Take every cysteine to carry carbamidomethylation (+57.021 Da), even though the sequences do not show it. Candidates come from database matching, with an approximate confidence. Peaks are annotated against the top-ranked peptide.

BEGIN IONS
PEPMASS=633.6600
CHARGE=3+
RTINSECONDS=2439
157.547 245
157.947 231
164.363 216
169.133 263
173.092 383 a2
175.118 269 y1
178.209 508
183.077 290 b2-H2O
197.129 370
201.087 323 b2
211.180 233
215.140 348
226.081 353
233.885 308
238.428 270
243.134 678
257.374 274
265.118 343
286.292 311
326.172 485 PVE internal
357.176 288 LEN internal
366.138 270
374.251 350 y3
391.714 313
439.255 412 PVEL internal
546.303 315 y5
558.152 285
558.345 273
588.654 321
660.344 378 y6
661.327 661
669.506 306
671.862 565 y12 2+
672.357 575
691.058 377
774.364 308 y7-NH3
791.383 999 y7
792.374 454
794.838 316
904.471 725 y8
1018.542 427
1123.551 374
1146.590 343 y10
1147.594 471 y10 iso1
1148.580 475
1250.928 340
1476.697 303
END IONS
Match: EALENPVELLMNGDAKR
Match confidence: very high, 99%
Could also be: n/a
Modified residues: none | Chemical formula: C80H135N23O28S | Calculated mass: 1897.9568 Da | Precursor error: +0.7 ppm | Share of listed intensity explained: 39% | Backbone bonds with an ion: 9 of 16 | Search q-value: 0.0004 | Residues the ladder does not order: E1-A2, L3-N5, P6-V7, E8-L9, G13-D14, A15-K16

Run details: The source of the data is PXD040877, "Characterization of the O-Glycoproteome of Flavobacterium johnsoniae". Sample source (organism): Flavobacterium johnsoniae UW101. Sample conditions: strain: UW101; extract: SDS-PAGE gel bands, trypsin digest. The protein sample was treated with trypsin for digestion. The instrument used was Orbitrap Fusion Lumos.